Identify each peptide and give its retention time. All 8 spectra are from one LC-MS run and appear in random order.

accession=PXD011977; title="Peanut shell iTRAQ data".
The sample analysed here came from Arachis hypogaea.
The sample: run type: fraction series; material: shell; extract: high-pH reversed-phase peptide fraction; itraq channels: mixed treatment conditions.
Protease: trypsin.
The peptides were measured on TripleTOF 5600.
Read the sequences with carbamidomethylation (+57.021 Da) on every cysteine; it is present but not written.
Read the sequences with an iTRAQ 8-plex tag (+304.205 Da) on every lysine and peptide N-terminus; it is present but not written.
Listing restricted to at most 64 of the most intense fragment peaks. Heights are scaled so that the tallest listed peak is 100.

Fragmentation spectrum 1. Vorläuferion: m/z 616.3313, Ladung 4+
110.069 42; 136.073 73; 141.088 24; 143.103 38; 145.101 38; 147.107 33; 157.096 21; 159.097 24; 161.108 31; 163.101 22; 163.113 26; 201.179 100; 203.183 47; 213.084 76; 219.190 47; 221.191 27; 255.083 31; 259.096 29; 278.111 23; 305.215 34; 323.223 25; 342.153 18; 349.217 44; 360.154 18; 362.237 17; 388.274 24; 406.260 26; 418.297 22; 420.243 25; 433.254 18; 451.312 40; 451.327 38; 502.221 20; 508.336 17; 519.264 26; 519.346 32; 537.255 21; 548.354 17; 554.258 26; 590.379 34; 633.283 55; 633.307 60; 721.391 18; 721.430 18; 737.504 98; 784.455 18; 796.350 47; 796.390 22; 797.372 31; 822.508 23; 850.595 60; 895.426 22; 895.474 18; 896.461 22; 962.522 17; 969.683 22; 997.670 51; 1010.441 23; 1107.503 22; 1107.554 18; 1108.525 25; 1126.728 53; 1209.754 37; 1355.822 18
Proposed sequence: KIFETQPDVYNNTER [99%]
Fragment assignments:
110.069 42 = n/a; 136.073 73 = imm(Y); 141.088 24 = n/a; 143.103 38 = n/a; 145.101 38 = n/a; 147.107 33 = n/a; 157.096 21 = n/a; 159.097 24 = n/a; 161.108 31 = n/a; 163.101 22 = n/a; 163.113 26 = n/a; 201.179 100 = n/a; 203.183 47 = n/a; 213.084 76 = n/a; 219.190 47 = n/a; 221.191 27 = n/a; 255.083 31 = n/a; 259.096 29 = n/a; 278.111 23 = n/a; 305.215 34 = whole tag; 323.223 25 = n/a; 342.153 18 = n/a; 349.217 44 = n/a; 360.154 18 = n/a; 362.237 17 = n/a; 388.274 24 = n/a; 406.260 26 = n/a; 418.297 22 = n/a; 420.243 25 = n/a; 433.254 18 = n/a; 451.312 40 = n/a; 451.327 38 = n/a; 502.221 20 = y4-NH3; 508.336 17 = n/a; 519.264 26 = n/a; 519.346 32 = n/a; 537.255 21 = n/a; 548.354 17 = n/a; 554.258 26 = y9++; 590.379 34 = n/a; 633.283 55 = y5; 633.307 60 = n/a; 721.391 18 = n/a; 721.430 18 = n/a; 737.504 98 = b1; 784.455 18 = b8++; 796.350 47 = y6; 796.390 22 = n/a; 797.372 31 = n/a; 822.508 23 = n/a; 850.595 60 = b2; 895.426 22 = y7; 895.474 18 = n/a; 896.461 22 = n/a; 962.522 17 = n/a; 969.683 22 = a3; 997.670 51 = b3; 1010.441 23 = y8; 1107.503 22 = y9; 1107.554 18 = n/a; 1108.525 25 = n/a; 1126.728 53 = b4; 1209.754 37 = b5-H2O; 1355.822 18 = b6
Retention time: 17.0 min

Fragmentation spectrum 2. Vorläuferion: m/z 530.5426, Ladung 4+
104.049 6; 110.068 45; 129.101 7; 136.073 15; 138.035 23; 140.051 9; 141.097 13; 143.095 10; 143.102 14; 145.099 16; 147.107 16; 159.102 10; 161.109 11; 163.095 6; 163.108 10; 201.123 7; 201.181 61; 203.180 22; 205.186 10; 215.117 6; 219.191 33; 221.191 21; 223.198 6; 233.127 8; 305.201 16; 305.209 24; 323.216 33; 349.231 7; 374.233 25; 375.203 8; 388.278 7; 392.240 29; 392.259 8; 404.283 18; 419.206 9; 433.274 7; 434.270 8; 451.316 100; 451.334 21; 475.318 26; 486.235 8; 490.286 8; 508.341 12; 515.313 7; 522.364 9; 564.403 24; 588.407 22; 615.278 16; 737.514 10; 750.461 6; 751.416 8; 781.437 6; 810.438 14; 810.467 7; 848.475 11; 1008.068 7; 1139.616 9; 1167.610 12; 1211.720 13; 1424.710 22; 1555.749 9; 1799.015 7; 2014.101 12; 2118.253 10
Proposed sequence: SPPSHPPYQEMIK [99%]
Fragment assignments:
104.049 6 = n/a; 110.068 45 = imm(H); 129.101 7 = n/a; 136.073 15 = imm(Y); 138.035 23 = n/a; 140.051 9 = n/a; 141.097 13 = n/a; 143.095 10 = n/a; 143.102 14 = n/a; 145.099 16 = n/a; 147.107 16 = n/a; 159.102 10 = n/a; 161.109 11 = n/a; 163.095 6 = n/a; 163.108 10 = n/a; 201.123 7 = n/a; 201.181 61 = n/a; 203.180 22 = n/a; 205.186 10 = n/a; 215.117 6 = n/a; 219.191 33 = n/a; 221.191 21 = n/a; 223.198 6 = n/a; 233.127 8 = n/a; 305.201 16 = n/a; 305.209 24 = n/a; 323.216 33 = n/a; 349.231 7 = n/a; 374.233 25 = n/a; 375.203 8 = n/a; 388.278 7 = n/a; 392.240 29 = b1; 392.259 8 = n/a; 404.283 18 = n/a; 419.206 9 = int PPSH; 433.274 7 = n/a; 434.270 8 = n/a; 451.316 100 = y1; 451.334 21 = n/a; 475.318 26 = n/a; 486.235 8 = int PPYQ; 490.286 8 = n/a; 508.341 12 = n/a; 515.313 7 = n/a; 522.364 9 = n/a; 564.403 24 = y2; 588.407 22 = n/a; 615.278 16 = int PPYQE; 737.514 10 = n/a; 750.461 6 = n/a; 751.416 8 = n/a; 781.437 6 = n/a; 810.438 14 = b5; 810.467 7 = n/a; 848.475 11 = n/a; 1008.068 7 = n/a; 1139.616 9 = a8; 1167.610 12 = b8; 1211.720 13 = n/a; 1424.710 22 = b10; 1555.749 9 = b11; 1799.015 7 = n/a; 2014.101 12 = n/a; 2118.253 10 = n/a
Retention time: 12.1 min

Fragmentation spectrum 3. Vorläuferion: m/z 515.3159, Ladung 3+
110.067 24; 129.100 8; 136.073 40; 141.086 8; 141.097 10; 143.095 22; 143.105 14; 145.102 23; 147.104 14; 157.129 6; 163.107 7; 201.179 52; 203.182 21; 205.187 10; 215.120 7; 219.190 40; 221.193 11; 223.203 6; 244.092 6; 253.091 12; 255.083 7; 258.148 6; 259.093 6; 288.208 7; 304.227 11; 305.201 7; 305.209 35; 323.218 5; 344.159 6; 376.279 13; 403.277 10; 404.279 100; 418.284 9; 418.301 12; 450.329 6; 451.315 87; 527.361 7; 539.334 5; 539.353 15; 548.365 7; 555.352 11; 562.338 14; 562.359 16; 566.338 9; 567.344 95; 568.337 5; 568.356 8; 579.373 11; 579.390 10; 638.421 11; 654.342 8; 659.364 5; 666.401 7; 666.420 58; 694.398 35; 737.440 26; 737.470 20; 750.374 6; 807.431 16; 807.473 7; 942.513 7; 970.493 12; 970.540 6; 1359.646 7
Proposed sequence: VYVAIDQK [99%]
Fragment assignments:
110.067 24 = n/a; 129.100 8 = n/a; 136.073 40 = imm(Y); 141.086 8 = n/a; 141.097 10 = n/a; 143.095 22 = n/a; 143.105 14 = n/a; 145.102 23 = n/a; 147.104 14 = n/a; 157.129 6 = n/a; 163.107 7 = n/a; 201.179 52 = n/a; 203.182 21 = n/a; 205.187 10 = n/a; 215.120 7 = n/a; 219.190 40 = n/a; 221.193 11 = n/a; 223.203 6 = n/a; 244.092 6 = int DQ; 253.091 12 = n/a; 255.083 7 = n/a; 258.148 6 = n/a; 259.093 6 = n/a; 288.208 7 = n/a; 304.227 11 = n/a; 305.201 7 = n/a; 305.209 35 = whole tag; 323.218 5 = n/a; 344.159 6 = n/a; 376.279 13 = a1; 403.277 10 = n/a; 404.279 100 = b1; 418.284 9 = n/a; 418.301 12 = n/a; 450.329 6 = n/a; 451.315 87 = y1; 527.361 7 = n/a; 539.334 5 = n/a; 539.353 15 = a2; 548.365 7 = n/a; 555.352 11 = n/a; 562.338 14 = n/a; 562.359 16 = y2-NH3; 566.338 9 = n/a; 567.344 95 = b2; 568.337 5 = n/a; 568.356 8 = n/a; 579.373 11 = y2; 579.390 10 = n/a; 638.421 11 = a3; 654.342 8 = n/a; 659.364 5 = n/a; 666.401 7 = n/a; 666.420 58 = b3; 694.398 35 = y3; 737.440 26 = b4; 737.470 20 = n/a; 750.374 6 = n/a; 807.431 16 = n/a; 807.473 7 = y4; 942.513 7 = n/a; 970.493 12 = n/a; 970.540 6 = n/a; 1359.646 7 = n/a
Retention time: 19.2 min

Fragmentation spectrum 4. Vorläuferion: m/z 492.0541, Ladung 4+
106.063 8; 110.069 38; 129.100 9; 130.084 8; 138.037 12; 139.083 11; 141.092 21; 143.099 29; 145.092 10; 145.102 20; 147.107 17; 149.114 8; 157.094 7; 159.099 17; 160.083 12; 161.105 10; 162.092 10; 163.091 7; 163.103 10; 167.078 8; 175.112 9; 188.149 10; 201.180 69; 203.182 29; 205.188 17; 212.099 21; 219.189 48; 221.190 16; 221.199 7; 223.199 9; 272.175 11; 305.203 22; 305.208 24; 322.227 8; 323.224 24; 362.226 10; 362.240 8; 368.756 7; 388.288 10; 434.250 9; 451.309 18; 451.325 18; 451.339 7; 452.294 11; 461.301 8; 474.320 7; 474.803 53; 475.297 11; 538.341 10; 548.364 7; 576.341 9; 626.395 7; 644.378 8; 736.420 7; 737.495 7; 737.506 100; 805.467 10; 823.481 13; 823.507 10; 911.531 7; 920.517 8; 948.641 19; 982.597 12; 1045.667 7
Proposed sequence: KPNPPPTSSK [99%]
Fragment assignments:
106.063 8 = n/a; 110.069 38 = n/a; 129.100 9 = n/a; 130.084 8 = n/a; 138.037 12 = n/a; 139.083 11 = n/a; 141.092 21 = n/a; 143.099 29 = n/a; 145.092 10 = n/a; 145.102 20 = n/a; 147.107 17 = n/a; 149.114 8 = n/a; 157.094 7 = n/a; 159.099 17 = n/a; 160.083 12 = n/a; 161.105 10 = n/a; 162.092 10 = n/a; 163.091 7 = n/a; 163.103 10 = n/a; 167.078 8 = n/a; 175.112 9 = n/a; 188.149 10 = n/a; 201.180 69 = n/a; 203.182 29 = n/a; 205.188 17 = n/a; 212.099 21 = n/a; 219.189 48 = n/a; 221.190 16 = n/a; 221.199 7 = n/a; 223.199 9 = n/a; 272.175 11 = n/a; 305.203 22 = n/a; 305.208 24 = whole tag; 322.227 8 = n/a; 323.224 24 = n/a; 362.226 10 = n/a; 362.240 8 = n/a; 368.756 7 = n/a; 388.288 10 = n/a; 434.250 9 = n/a; 451.309 18 = n/a; 451.325 18 = y1; 451.339 7 = n/a; 452.294 11 = n/a; 461.301 8 = n/a; 474.320 7 = n/a; 474.803 53 = b3++; 475.297 11 = n/a; 538.341 10 = y2; 548.364 7 = n/a; 576.341 9 = n/a; 626.395 7 = n/a; 644.378 8 = n/a; 736.420 7 = n/a; 737.495 7 = n/a; 737.506 100 = b1; 805.467 10 = y5-H2O; 823.481 13 = y5; 823.507 10 = n/a; 911.531 7 = n/a; 920.517 8 = y6; 948.641 19 = n/a; 982.597 12 = n/a; 1045.667 7 = b4
Retention time: 4.3 min

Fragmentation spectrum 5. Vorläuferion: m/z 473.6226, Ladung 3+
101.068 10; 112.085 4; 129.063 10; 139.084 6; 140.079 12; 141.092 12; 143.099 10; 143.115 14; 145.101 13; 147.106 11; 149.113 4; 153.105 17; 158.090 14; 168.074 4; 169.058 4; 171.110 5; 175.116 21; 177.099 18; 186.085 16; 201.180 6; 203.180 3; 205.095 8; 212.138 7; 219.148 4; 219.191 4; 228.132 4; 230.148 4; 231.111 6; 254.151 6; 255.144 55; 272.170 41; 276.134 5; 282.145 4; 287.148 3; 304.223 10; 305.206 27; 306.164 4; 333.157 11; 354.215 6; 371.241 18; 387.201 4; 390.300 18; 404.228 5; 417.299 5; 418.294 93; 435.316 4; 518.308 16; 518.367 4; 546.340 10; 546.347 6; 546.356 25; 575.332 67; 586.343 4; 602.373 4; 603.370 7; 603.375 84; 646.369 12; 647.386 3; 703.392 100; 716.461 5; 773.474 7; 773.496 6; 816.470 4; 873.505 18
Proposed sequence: IQGIGAGFVPR [99%]
Fragment assignments:
101.068 10 = n/a; 112.085 4 = n/a; 129.063 10 = n/a; 139.084 6 = n/a; 140.079 12 = n/a; 141.092 12 = n/a; 143.099 10 = n/a; 143.115 14 = n/a; 145.101 13 = n/a; 147.106 11 = n/a; 149.113 4 = n/a; 153.105 17 = n/a; 158.090 14 = y1-NH3; 168.074 4 = n/a; 169.058 4 = n/a; 171.110 5 = n/a; 175.116 21 = y1; 177.099 18 = n/a; 186.085 16 = int QG; 201.180 6 = n/a; 203.180 3 = n/a; 205.095 8 = int GF; 212.138 7 = n/a; 219.148 4 = n/a; 219.191 4 = n/a; 228.132 4 = int GIG; 230.148 4 = n/a; 231.111 6 = n/a; 254.151 6 = n/a; 255.144 55 = y2-NH3; 272.170 41 = y2; 276.134 5 = int AGF; 282.145 4 = n/a; 287.148 3 = n/a; 304.223 10 = n/a; 305.206 27 = n/a; 306.164 4 = n/a; 333.157 11 = int GAGF; 354.215 6 = y3-NH3; 371.241 18 = y3; 387.201 4 = n/a; 390.300 18 = a1; 404.228 5 = n/a; 417.299 5 = n/a; 418.294 93 = b1; 435.316 4 = n/a; 518.308 16 = y4; 518.367 4 = a2; 546.340 10 = n/a; 546.347 6 = n/a; 546.356 25 = b2; 575.332 67 = y5; 586.343 4 = b3-NH3; 602.373 4 = n/a; 603.370 7 = n/a; 603.375 84 = b3; 646.369 12 = y6; 647.386 3 = n/a; 703.392 100 = y7; 716.461 5 = b4; 773.474 7 = b5; 773.496 6 = n/a; 816.470 4 = y8; 873.505 18 = y9
Retention time: 30.4 min

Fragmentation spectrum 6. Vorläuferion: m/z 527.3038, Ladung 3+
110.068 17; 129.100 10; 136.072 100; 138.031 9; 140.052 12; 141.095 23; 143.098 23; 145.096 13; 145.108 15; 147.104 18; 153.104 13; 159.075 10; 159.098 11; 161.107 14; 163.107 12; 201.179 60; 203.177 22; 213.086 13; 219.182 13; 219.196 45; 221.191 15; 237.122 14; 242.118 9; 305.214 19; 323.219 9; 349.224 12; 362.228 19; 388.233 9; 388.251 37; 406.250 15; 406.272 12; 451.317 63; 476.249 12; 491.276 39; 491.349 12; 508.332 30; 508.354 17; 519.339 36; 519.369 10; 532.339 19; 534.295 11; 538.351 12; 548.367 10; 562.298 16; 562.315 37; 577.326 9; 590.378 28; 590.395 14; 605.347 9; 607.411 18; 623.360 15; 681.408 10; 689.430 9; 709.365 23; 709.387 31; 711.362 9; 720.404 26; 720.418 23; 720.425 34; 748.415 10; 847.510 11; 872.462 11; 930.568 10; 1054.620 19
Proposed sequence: GEAFYTGVK [99%]
Fragment assignments:
110.068 17 = n/a; 129.100 10 = n/a; 136.072 100 = n/a; 138.031 9 = n/a; 140.052 12 = n/a; 141.095 23 = n/a; 143.098 23 = n/a; 145.096 13 = n/a; 145.108 15 = n/a; 147.104 18 = n/a; 153.104 13 = n/a; 159.075 10 = n/a; 159.098 11 = n/a; 161.107 14 = n/a; 163.107 12 = n/a; 201.179 60 = n/a; 203.177 22 = n/a; 213.086 13 = n/a; 219.182 13 = n/a; 219.196 45 = n/a; 221.191 15 = n/a; 237.122 14 = n/a; 242.118 9 = n/a; 305.214 19 = whole tag; 323.219 9 = n/a; 349.224 12 = n/a; 362.228 19 = b1; 388.233 9 = n/a; 388.251 37 = n/a; 406.250 15 = n/a; 406.272 12 = n/a; 451.317 63 = y1; 476.249 12 = n/a; 491.276 39 = b2; 491.349 12 = n/a; 508.332 30 = n/a; 508.354 17 = n/a; 519.339 36 = n/a; 519.369 10 = n/a; 532.339 19 = n/a; 534.295 11 = n/a; 538.351 12 = n/a; 548.367 10 = n/a; 562.298 16 = n/a; 562.315 37 = b3; 577.326 9 = n/a; 590.378 28 = y3-NH3; 590.395 14 = n/a; 605.347 9 = n/a; 607.411 18 = y3; 623.360 15 = n/a; 681.408 10 = n/a; 689.430 9 = n/a; 709.365 23 = n/a; 709.387 31 = b4; 711.362 9 = n/a; 720.404 26 = n/a; 720.418 23 = n/a; 720.425 34 = n/a; 748.415 10 = n/a; 847.510 11 = n/a; 872.462 11 = b5; 930.568 10 = n/a; 1054.620 19 = n/a
Retention time: 14.9 min

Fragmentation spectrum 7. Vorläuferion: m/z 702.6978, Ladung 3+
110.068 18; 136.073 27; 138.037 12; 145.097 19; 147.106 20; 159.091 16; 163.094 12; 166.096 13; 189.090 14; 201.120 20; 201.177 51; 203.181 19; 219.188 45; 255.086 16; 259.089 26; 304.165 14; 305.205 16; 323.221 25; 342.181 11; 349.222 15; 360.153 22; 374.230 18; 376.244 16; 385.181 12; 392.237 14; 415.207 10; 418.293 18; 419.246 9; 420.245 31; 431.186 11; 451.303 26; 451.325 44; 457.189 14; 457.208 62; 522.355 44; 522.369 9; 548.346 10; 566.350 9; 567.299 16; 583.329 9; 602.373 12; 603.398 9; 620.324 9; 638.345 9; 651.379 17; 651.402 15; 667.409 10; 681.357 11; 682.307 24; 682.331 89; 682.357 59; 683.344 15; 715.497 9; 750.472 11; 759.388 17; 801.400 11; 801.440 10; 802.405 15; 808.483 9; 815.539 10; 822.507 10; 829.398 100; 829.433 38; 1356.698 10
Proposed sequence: DFDFPPFDAVEAK [99%]
Fragment assignments:
110.068 18 = n/a; 136.073 27 = n/a; 138.037 12 = n/a; 145.097 19 = n/a; 147.106 20 = n/a; 159.091 16 = n/a; 163.094 12 = n/a; 166.096 13 = n/a; 189.090 14 = n/a; 201.120 20 = n/a; 201.177 51 = n/a; 203.181 19 = n/a; 219.188 45 = n/a; 255.086 16 = n/a; 259.089 26 = n/a; 304.165 14 = n/a; 305.205 16 = n/a; 323.221 25 = n/a; 342.181 11 = int FPP; 349.222 15 = n/a; 360.153 22 = n/a; 374.230 18 = n/a; 376.244 16 = n/a; 385.181 12 = n/a; 392.237 14 = n/a; 415.207 10 = n/a; 418.293 18 = n/a; 419.246 9 = n/a; 420.245 31 = b1; 431.186 11 = n/a; 451.303 26 = n/a; 451.325 44 = y1; 457.189 14 = n/a; 457.208 62 = int DFPP; 522.355 44 = y2; 522.369 9 = n/a; 548.346 10 = n/a; 566.350 9 = n/a; 567.299 16 = b2; 583.329 9 = n/a; 602.373 12 = n/a; 603.398 9 = n/a; 620.324 9 = n/a; 638.345 9 = n/a; 651.379 17 = n/a; 651.402 15 = y3; 667.409 10 = n/a; 681.357 11 = n/a; 682.307 24 = n/a; 682.331 89 = b3; 682.357 59 = n/a; 683.344 15 = n/a; 715.497 9 = n/a; 750.472 11 = y4; 759.388 17 = n/a; 801.400 11 = n/a; 801.440 10 = n/a; 802.405 15 = n/a; 808.483 9 = n/a; 815.539 10 = n/a; 822.507 10 = n/a; 829.398 100 = b4; 829.433 38 = n/a; 1356.698 10 = n/a
Retention time: 45.8 min

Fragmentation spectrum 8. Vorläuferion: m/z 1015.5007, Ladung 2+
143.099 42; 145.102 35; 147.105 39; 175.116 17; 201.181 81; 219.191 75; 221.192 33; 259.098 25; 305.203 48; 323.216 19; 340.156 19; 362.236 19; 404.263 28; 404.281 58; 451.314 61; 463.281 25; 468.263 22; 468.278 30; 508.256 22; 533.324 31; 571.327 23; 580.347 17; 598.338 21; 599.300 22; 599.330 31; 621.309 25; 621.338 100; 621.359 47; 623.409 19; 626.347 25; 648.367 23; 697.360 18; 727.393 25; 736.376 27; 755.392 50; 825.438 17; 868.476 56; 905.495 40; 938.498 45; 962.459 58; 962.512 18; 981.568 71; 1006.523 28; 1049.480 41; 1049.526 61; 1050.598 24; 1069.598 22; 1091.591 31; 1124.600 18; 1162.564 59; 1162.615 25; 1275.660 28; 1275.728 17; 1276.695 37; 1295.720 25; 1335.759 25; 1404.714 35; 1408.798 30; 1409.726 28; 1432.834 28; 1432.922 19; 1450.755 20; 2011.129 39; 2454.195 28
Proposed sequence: GTYEIISPEDIGFER [99%]
Fragment assignments:
143.099 42 = n/a; 145.102 35 = n/a; 147.105 39 = n/a; 175.116 17 = y1; 201.181 81 = n/a; 219.191 75 = n/a; 221.192 33 = n/a; 259.098 25 = n/a; 305.203 48 = n/a; 323.216 19 = n/a; 340.156 19 = n/a; 362.236 19 = b1; 404.263 28 = n/a; 404.281 58 = n/a; 451.314 61 = n/a; 463.281 25 = b2; 468.263 22 = n/a; 468.278 30 = n/a; 508.256 22 = y4; 533.324 31 = n/a; 571.327 23 = n/a; 580.347 17 = n/a; 598.338 21 = n/a; 599.300 22 = n/a; 599.330 31 = n/a; 621.309 25 = n/a; 621.338 100 = y5; 621.359 47 = n/a; 623.409 19 = n/a; 626.347 25 = b3; 648.367 23 = n/a; 697.360 18 = n/a; 727.393 25 = a4; 736.376 27 = y6; 755.392 50 = b4; 825.438 17 = n/a; 868.476 56 = b5; 905.495 40 = n/a; 938.498 45 = n/a; 962.459 58 = y8; 962.512 18 = n/a; 981.568 71 = b6; 1006.523 28 = prec-H2O++; 1049.480 41 = y9; 1049.526 61 = n/a; 1050.598 24 = b7-H2O; 1069.598 22 = n/a; 1091.591 31 = n/a; 1124.600 18 = n/a; 1162.564 59 = y10; 1162.615 25 = n/a; 1275.660 28 = y11; 1275.728 17 = n/a; 1276.695 37 = b9-H2O; 1295.720 25 = n/a; 1335.759 25 = n/a; 1404.714 35 = y12; 1408.798 30 = n/a; 1409.726 28 = b10; 1432.834 28 = n/a; 1432.922 19 = n/a; 1450.755 20 = n/a; 2011.129 39 = n/a; 2454.195 28 = n/a
Retention time: 38.0 min